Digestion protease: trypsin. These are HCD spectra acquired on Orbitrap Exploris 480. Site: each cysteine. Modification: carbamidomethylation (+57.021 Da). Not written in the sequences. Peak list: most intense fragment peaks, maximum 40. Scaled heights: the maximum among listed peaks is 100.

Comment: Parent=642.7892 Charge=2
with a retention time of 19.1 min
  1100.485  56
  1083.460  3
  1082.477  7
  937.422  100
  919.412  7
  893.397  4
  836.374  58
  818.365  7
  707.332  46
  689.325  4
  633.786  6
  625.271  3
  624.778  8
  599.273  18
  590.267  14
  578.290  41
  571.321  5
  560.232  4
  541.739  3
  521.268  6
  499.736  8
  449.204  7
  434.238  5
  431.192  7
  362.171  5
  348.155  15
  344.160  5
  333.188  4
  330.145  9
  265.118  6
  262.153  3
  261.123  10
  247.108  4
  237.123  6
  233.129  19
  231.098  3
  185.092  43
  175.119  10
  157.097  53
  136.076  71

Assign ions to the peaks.
175.119 → y1 +R
262.153 → y2 +S
333.188 → y3 +A
434.238 → y4 +T
521.268 → y5 +S
578.290 → y6 +G
707.332 → y7 +E
836.374 → y8 +E
937.422 → y9 +T
1100.485 → y10 +Y
599.273 → y11++ +P
185.092 → b2 +SP
348.155 → b3 +Y
449.204 → b4 +T
689.325 → y7-H2O
818.365 → y8-H2O
919.412 → y9-H2O
1082.477 → y10-H2O
1083.460 → y10-NH3
541.739 → y10-H2O++
590.267 → y11-H2O++
330.145 → b3-H2O
431.192 → b4-H2O
560.232 → b5-H2O
157.097 → a2
633.786 → parent-H2O++
231.098 → int TE
233.129 → int PY-CO
237.123 → int YT-CO
247.108 → int YT-H2O
261.123 → int PY
265.118 → int YT
344.160 → int PYT-H2O
362.171 → int PYT
136.076 → Y immonium

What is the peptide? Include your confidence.
SPYTEEGSTASR
Conf.: confident, 99%

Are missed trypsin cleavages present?
It has none.

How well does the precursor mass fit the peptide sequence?
The mass error is +0.7 ppm, as the calculated m/z is 642.7888.

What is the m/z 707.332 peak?
m/z: 707.332 | Ion: y7 | Description: the last 7 residues (EGSTASR), charge 1+

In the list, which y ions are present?
y1, y2, y3, y4, y5, y6, y7, y8, y9, y10 and y11.